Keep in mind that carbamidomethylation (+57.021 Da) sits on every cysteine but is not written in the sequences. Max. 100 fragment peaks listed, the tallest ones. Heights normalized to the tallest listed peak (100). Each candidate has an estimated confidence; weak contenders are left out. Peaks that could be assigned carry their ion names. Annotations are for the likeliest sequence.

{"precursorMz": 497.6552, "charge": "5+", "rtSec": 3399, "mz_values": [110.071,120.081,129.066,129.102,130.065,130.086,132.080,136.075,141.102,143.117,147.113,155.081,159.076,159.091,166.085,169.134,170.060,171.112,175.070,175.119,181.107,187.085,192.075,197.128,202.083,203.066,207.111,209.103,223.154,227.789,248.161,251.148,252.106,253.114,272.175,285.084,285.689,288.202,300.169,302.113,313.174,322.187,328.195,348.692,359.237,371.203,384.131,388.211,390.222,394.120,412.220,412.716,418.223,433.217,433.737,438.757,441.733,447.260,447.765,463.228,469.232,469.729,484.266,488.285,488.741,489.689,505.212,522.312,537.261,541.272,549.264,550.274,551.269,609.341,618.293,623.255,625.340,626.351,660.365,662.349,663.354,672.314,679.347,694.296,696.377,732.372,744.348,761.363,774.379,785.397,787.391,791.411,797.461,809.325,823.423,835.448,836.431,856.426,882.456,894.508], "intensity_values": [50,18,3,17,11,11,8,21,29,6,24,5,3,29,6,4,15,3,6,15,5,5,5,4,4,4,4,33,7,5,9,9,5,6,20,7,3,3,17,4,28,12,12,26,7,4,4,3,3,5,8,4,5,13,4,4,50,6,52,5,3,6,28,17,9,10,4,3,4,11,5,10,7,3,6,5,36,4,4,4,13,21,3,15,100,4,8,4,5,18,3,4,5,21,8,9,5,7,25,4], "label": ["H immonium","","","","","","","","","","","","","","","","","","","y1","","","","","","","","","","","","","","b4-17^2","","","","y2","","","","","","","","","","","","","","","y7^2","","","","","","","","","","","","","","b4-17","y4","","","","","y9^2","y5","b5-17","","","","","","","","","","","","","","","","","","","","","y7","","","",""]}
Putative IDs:
* QQQHLLQSPVSHHEPESPHLR	fairly confident
PTMs: none; Mass error: -0.9 ppm; Cleavages seen: 6 of 20; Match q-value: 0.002; Protein: Brefeldin A-inhibited guanine nucleotide-exchange protein 1 (Arfgef1, G3X9K3); Organism: Mus musculus; Residues whose order the peaks leave open: Q1-H12, H13-E14, P15-E16, P18-H19

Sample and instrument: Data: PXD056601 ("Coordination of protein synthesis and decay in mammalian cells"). Taxon: Mus musculus. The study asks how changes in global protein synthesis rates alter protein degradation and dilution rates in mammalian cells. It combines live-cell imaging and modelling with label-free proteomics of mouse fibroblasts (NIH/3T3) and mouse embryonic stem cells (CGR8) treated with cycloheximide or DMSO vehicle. Enzyme used for proteolysis: trypsin. Measured on Orbitrap Exploris 480 (HCD).